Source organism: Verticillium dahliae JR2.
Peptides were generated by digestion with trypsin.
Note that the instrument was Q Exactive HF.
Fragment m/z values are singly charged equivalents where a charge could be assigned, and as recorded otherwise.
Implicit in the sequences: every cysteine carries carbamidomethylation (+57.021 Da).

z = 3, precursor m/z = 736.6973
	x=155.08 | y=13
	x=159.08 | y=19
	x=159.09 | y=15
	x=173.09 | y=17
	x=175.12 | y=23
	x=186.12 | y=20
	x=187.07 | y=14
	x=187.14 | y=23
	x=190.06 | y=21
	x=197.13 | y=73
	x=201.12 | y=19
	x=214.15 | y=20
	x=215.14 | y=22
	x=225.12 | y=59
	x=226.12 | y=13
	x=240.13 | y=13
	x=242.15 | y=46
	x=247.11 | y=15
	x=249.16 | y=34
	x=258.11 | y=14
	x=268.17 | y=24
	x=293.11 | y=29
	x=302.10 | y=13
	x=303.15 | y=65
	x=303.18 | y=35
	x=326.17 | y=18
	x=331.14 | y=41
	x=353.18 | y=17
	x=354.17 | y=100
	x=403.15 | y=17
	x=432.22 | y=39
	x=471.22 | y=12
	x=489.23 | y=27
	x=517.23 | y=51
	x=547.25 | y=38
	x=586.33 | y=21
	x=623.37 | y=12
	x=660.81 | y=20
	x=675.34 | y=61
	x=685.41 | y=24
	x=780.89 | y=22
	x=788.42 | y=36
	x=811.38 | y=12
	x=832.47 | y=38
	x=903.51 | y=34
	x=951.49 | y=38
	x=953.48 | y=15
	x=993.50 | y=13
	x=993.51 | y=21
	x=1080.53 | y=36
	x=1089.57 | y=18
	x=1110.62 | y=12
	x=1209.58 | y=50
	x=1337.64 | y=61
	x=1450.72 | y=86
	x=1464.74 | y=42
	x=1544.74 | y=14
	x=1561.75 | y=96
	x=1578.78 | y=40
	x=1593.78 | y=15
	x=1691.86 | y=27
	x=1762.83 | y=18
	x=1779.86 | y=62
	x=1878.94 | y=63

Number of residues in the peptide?
It has 17 residues.

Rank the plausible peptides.
(-17.03)-QLEYIQLQEEYIKDEQR [99%]

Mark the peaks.
175.12 (y1 +R) | 303.18 (y2 +Q) | 432.22 (y3 +E) | 547.25 (y4 +D) | 675.34 (y5 +K) | 788.42 (y6 +I) | 951.49 (y7 +Y) | 1080.53 (y8 +E) | 1209.58 (y9 +E) | 1337.64 (y10 +Q) | 1450.72 (y11 +L) | 1578.78 (y12 +Q) | 1691.86 (y13 +I) | 225.12 (b2 +(-17.03)-QL) | 354.17 (b3 +E) | 517.23 (b4 +Y) | 660.81 (y10-NH3++) | 1561.75 (y12-NH3) | 780.89 (y12-H2O++) | 197.13 (a2) | 326.17 (a3) | 489.23 (a4) | 214.15 (int(IQ-CO)) | 242.15 (int(IQ)) | 258.11 (int(QE)) | 293.11 (int(EY))